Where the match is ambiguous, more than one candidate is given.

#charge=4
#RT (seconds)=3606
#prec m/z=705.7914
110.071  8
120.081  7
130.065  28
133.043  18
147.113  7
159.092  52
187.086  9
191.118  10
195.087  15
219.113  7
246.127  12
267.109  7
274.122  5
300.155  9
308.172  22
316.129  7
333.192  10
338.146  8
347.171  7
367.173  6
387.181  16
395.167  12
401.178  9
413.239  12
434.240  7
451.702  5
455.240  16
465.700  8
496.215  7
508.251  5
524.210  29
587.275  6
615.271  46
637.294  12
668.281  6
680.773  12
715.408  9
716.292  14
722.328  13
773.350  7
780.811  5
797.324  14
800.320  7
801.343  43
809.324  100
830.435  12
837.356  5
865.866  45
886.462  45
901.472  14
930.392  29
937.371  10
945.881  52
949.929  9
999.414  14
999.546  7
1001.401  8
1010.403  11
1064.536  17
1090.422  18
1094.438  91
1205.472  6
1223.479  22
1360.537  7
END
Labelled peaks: 147.11 -> y(1)+ +K | 333.19 -> y(2)+ +W | 434.24 -> y(3)+ +T | 722.33 -> y(5)+ +C[+57.0215]Q | 837.36 -> y(6)+ +D | 1094.44 -> y(8)+ +PC[+57.0215] | 1223.48 -> y(9)+ +E | 1360.54 -> y(10)+ +H | 680.77 -> y(10)++ | 716.29 -> y(11)++ +A | 780.81 -> y(12)++ +E | 809.32 -> y(13)++ +G | 865.87 -> y(14)++ +L | 945.88 -> y(15)++ +C[+57.0215] | 1010.40 -> y(16)++ +E | 195.09 -> b(2)+ +GH | 308.17 -> b(3)+ +L | 455.24 -> b(4)+ +F | 615.27 -> b(5)+ +C[+57.0215] | 801.34 -> b(6)+ +W | 401.18 -> b(6)++ | 930.39 -> b(7)+ +E | 465.70 -> b(7)++ | 1090.42 -> b(8)+ +C[+57.0215] | 1205.47 -> y(9)-H2O+ | 800.32 -> y(13)-H2O++ | 937.37 -> y(15)-NH3++ | 1001.40 -> y(16)-H2O++ | 587.28 -> a(5)+ | 773.35 -> a(6)+ | 246.13 -> int. C[+57.0215]L-CO | 267.11 -> int. HE | 274.12 -> int. C[+57.0215]L | 300.16 -> int. LGE | 316.13 -> int. WE | 338.15 -> int. EAH | 395.17 -> int. GEAH | 110.07 -> imm(H) | 120.08 -> imm(F) | 133.04 -> imm(C(cam)) | 159.09 -> imm(W)
Sequence: GHLFC[+57.0215]WEC[+57.0215]LGEAHEPC[+57.0215]DC[+57.0215]QTWK
Est. probability: 99%
Alternative assignments: n/a
Mods: carbamidomethylation on C5, carbamidomethylation on C8, carbamidomethylation on C16 and carbamidomethylation on C18
Elemental formula: C121H170N34O37S4
Monoisotopic mass: 2819.1349 Da
Precursor mass error: +0.6 ppm
Matched intensity: 73%
Bonds covered: 18 of 21
Protein: Ankyrin repeat and IBR domain-containing protein 1 (ANKIB1, Q9P2G1)
Order not fixed by the main ion series: G1-H2, P15-C16, C18-Q19

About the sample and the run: The sample originates from Homo sapiens. The sample: strain: U2OS; material: cells; genotype: overexpression of TMEM55B-GFP; extract: GFP immunoprecipitation, gel bands. Proteins were cut into peptides with trypsin. Precursors were fragmented using HCD; instrument: Orbitrap Fusion Lumos.